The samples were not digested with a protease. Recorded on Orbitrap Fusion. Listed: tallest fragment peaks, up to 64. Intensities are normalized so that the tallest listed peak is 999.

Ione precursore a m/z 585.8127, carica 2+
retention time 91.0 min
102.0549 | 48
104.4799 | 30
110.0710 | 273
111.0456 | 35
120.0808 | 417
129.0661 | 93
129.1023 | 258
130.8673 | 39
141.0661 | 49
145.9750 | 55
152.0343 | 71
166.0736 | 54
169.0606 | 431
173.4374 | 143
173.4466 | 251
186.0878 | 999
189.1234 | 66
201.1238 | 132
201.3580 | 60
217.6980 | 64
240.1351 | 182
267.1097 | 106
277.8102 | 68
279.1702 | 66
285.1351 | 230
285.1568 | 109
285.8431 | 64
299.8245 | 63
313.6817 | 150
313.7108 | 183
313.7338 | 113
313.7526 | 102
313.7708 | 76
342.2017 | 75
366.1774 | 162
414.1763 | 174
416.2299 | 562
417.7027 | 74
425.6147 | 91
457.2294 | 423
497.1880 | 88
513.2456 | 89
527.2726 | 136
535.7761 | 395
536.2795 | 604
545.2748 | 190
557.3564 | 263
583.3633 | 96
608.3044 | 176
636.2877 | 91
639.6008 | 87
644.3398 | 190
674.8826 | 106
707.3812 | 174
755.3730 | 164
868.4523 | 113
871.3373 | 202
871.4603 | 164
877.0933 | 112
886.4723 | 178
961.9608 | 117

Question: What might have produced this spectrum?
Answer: GQVEIVEHFL (very high)

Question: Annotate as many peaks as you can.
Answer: y2 +FL 279.17; y3 +H 416.23; y4 +E 545.27; y5 +V 644.34; y7 +EI 886.47; b2 +GQ 186.09; b3 +V 285.16; y7-18 868.45; b2-17 169.06; internal-VEI 342.20; internal-VEH 366.18; internal-EHF 414.18; internal-VEHF 513.25; imm(E) 102.05; imm(H) 110.07; imm(F) 120.08

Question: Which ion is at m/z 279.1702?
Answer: m/z 279.1702 = y2; the last 2 residues (FL), charge 1+.

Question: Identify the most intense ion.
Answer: m/z 186.0878: b2, the first 2 residues (GQ), charge 1+.